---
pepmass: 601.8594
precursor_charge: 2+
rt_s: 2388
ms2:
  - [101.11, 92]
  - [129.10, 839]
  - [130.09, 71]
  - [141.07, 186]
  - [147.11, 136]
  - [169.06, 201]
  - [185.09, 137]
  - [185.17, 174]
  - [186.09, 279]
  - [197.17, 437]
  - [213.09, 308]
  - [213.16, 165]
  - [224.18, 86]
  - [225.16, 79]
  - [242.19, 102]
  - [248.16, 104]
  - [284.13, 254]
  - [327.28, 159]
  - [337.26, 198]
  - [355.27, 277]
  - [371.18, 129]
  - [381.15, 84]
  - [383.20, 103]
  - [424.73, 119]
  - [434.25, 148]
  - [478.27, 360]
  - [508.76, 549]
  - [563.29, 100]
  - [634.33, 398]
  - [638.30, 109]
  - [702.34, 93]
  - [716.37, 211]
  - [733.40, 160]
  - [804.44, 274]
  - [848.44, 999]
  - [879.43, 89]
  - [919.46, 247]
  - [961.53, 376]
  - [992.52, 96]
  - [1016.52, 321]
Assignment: KIIPLC(+57.02)PYAK
ID confidence: 99%
Next best: none in contention
Formula: C57H95N13O13S | Monoisotopic mass: 1201.6893 Da | Mass error: +12.4 ppm | Bond coverage: 5 of 9 | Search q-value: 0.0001 | Organism: Carnobacterium divergens | Precursor neutral mass: 1201.704 Da | Order not fixed by the main ion series: K1-I2, P4-L5, P7-A9
Peaks accounted for:
147.11: y1
478.27: y4
638.30: y5
848.44: y7
424.73: y7^2
961.53: y8
242.19: b2
355.27: b3
129.10: y1-H2O
130.09: y1-NH3
224.18: b2-H2O
225.16: b2-NH3
337.26: b3-H2O
101.11: a1
327.28: a3
371.18: int PLC(+57.02)
702.34: int PLC(+57.02)PYA
Looks chimeric with: ANPDAVAEWTK (2+), giving b2 186.09, y2 248.16, y3 434.25, y4 563.29, y5 634.33, y6 733.40, y7 804.44, y8 919.46, y9 1016.52

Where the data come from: The sample: material: bacterial cells; medium: meat simulation medium; time: exponential growth phase. The peptides come from proteins digested with trypsin. Fragmentation by HCD; spectra measured on Q Exactive HF-X.